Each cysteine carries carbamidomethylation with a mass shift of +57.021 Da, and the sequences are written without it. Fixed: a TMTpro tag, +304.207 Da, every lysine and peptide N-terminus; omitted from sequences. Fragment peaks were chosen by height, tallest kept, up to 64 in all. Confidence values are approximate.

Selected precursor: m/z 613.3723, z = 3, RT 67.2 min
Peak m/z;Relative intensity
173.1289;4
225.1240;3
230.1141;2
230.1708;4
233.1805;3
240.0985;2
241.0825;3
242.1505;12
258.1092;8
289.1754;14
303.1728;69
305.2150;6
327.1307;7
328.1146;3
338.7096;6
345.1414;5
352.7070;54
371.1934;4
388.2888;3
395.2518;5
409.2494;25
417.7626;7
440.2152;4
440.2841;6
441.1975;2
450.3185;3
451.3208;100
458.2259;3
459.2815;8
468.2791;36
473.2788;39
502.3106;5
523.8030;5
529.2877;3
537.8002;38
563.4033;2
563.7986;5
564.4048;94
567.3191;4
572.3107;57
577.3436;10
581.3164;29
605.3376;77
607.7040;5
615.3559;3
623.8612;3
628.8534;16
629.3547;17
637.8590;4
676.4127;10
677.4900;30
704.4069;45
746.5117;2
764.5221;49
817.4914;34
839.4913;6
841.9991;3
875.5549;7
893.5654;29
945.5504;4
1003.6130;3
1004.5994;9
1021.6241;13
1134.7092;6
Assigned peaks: 230.1141: QE-CO internal; 240.0985: QE-H2O internal; 242.1505: LQ internal; 258.1092: QE internal; 303.1728: b2++; 305.2150: tag ion; 327.1307: QES-H2O internal; 345.1414: QES internal; 352.7070: b3++; 371.1934: LQE internal; 409.2494: b4++; 440.2841: a1; 451.3208: y1; 458.2259: LQES internal; 468.2791: b1; 473.2788: b5++; 502.3106: y6-H2O++; 529.2877: b6-NH3++; 537.8002: b6++; 564.4048: y2; 572.3107: b7-H2O++; 577.3436: a2; 581.3164: b7++; 605.3376: b2; 607.7040: parent-NH3+++; 628.8534: b8-H2O++; 629.3547: b8-H2O++ 13C; 637.8590: b8++; 676.4127: a3; 677.4900: y3; 704.4069: b3; 746.5117: y4-H2O; 764.5221: y4; 817.4914: b4; 875.5549: y5-H2O; 893.5654: y5; 945.5504: b5; 1003.6130: y6-H2O; 1004.5994: y6-NH3; 1021.6241: y6; 1134.7092: y7
Rank 1: YHVLQESLIK - 0.99
Modified residues: only the fixed ones
Formula: C73[13C]14H142N16[15N]4O22
Explained intensity: 91%
Cleavages seen: 9 of 9
Protein match: Myotubularin-related protein 9 (Mtmr9, Q9Z2D0)
Taxon: Mus musculus
Order taken from the database: none

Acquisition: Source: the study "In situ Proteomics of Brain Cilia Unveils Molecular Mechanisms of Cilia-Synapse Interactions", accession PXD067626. The sample analysed here came from Mus musculus. Sample details: extract: streptavidin-enriched biotinylated proteins; fraction: fraction 8. The digesting enzyme was trypsin. How were the ions fragmented? By HCD.